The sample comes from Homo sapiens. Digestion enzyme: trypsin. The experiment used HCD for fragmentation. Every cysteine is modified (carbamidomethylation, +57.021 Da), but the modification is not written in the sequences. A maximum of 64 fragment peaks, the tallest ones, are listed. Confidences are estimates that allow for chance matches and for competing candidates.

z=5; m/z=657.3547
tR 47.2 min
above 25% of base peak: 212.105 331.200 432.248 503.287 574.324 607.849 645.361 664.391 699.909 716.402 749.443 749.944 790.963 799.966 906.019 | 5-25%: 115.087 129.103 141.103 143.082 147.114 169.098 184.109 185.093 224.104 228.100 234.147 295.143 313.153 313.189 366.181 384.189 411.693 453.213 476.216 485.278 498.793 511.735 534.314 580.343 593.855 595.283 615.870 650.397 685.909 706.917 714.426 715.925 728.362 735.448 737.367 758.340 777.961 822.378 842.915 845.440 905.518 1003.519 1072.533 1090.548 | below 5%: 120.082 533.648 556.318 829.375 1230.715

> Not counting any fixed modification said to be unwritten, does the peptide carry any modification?
No modifications to list.

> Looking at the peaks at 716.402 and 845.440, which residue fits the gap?
The observed gap, 129.038, agrees with the residue mass of glutamate (E), 129.043.

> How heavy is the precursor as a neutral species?
The calculation (m/z − 1.00728) × 5 returns 3281.737 Da.

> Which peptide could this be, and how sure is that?
APPPARVHLGAFLAVTPNPGSAASGTEAAAATPSK
Probability correct: 99%
Lower-ranked matches: none in contention

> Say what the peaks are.
internal AA-CO (115.087), imm. F (120.082), y1-H2O (129.103), a2 (141.103), internal AA (143.082), y1 (147.114), b2 (169.098), internal PN-CO (184.109), internal PS (185.093), internal PN (212.105), y2 (234.147), internal TPN-H2O (295.143), internal TPN (313.153), y3-H2O (313.189), y3 (331.200), internal PNPG (366.181), internal PGSAA (384.189), y4 (432.248), internal PNPGS (453.213), y5-H2O (485.278), b10²⁺ (498.793), y5 (503.287), b16³⁺ (533.648), b11²⁺ (534.314), y6-H2O (556.318), y6 (574.324), b12²⁺ (607.849), y7 (645.361), b13²⁺ (664.391), b14²⁺ (699.909), y8 (716.402), y17-H2O²⁺ (728.362), y17²⁺ (737.367), b15²⁺ (749.443), b15²⁺ isotope (749.944), b16-H2O²⁺ (790.963), b16²⁺ (799.966), y19²⁺ (842.915), y9 (845.440), b18²⁺ (905.518), b18²⁺ isotope (906.019), y11 (1003.519), y12-H2O (1072.533), y12 (1090.548)

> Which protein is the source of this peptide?
Tumor necrosis factor receptor superfamily member 10A (TNFRSF10A, O00220), residues 2 to 36.

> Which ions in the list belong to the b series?
b2, b10, b11, b12, b13, b14, b15, b16 and b18.

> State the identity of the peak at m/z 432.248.
You are looking at y4 at m/z 432.248, which corresponds to the last 4 residues (TPSK), charge 1+.